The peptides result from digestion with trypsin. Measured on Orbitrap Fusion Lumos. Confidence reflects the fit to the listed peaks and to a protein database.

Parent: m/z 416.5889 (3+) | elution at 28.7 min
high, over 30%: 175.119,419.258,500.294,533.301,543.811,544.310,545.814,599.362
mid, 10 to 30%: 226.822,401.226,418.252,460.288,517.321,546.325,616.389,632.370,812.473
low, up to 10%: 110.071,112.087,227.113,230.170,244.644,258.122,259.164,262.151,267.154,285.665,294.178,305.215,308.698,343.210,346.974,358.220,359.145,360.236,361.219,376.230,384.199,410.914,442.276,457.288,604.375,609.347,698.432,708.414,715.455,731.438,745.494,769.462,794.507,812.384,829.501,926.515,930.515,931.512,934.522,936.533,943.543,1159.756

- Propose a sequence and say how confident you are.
  (+304.21)-NNVVVSRR
Assignment confidence: confident, 99%

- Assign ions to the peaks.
  b2 at 533.30 | y1 at 175.12 | y4-NH3 at 500.29 | b1 at 419.26 | y5-NH3 at 599.36 | y4 at 517.32 | b3 at 632.37 | y5 at 616.39 | y3-NH3 at 401.23 | y3 at 418.25 | y7-NH3 at 812.47 | a3 at 604.38 | y5^2 at 308.70 | y6-NH3 at 698.43 | int(VVSR) at 442.28 | immonium R-NH3 at 112.09 | b4 at 731.44 | tag ion at 305.22 | parent-NH3^3 at 410.91 | y4^2 at 259.16 | int(VSR) at 343.21 | y6 at 715.46 | y7 at 829.50

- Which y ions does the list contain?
  y1, y3, y4, y5, y6 and y7.